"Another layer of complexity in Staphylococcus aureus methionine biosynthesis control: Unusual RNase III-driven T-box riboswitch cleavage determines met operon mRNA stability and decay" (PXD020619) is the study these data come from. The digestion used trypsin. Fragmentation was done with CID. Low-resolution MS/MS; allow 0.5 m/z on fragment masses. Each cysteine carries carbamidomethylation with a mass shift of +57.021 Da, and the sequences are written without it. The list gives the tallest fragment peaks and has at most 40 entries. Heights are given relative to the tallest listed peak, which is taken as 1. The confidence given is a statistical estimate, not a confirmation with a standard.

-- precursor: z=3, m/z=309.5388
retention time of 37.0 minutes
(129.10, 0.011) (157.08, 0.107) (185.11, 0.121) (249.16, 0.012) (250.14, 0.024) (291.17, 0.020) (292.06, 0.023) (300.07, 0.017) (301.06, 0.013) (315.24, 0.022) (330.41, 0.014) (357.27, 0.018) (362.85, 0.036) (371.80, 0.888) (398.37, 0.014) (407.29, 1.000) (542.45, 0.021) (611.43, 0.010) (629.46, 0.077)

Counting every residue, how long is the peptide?
Residue count: 9.

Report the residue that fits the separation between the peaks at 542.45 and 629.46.
Gap of 87.01 observed, consistent with residue mass 87.03 for serine (S).

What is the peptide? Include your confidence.
LAISGKLPK
Conf.: confident

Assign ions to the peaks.
y8++ 407.29 | y7++ 371.80 | b2+ 185.11 | a2+ 157.08 | y6+ 629.46 | y7-H2O++ 362.85 | y6++ 315.24 | y5+ 542.45

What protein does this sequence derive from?
Transketolase (tkt, P66962), residues 330 to 338.

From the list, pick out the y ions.
y5, y6, y7 and y8.